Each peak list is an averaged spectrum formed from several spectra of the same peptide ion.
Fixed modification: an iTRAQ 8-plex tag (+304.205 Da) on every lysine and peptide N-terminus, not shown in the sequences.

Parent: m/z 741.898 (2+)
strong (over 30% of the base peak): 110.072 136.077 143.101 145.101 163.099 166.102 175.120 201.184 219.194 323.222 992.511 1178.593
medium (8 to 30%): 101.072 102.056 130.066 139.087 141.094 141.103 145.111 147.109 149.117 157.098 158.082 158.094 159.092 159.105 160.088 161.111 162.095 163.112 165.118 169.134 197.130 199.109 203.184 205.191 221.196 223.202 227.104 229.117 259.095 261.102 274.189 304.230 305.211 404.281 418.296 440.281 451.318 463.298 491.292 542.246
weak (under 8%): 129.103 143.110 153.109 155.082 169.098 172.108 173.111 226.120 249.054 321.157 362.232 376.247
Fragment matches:
mz,ion
102.056,E immonium
136.077,Y immonium
158.094,y1-NH3
159.092,W immonium
175.120,y1
305.211,tag ion
321.157,y2-NH3
463.298,a1
491.292,b1
992.511,y8
Top hit: WPVSEEIYR (very likely, 90%)
Mods: only the fixed ones | Calculated mass: 1481.7821 Da | Share of listed intensity explained: 18% | Protein match: Formamidopyrimidine-DNA glycosylase (mutM, P05523) | Location: 35-43 | Organism: Escherichia coli | Residues whose order the peaks leave open: P2-Y8

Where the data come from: The specimen is from Escherichia coli. Fragmentation type: HCD.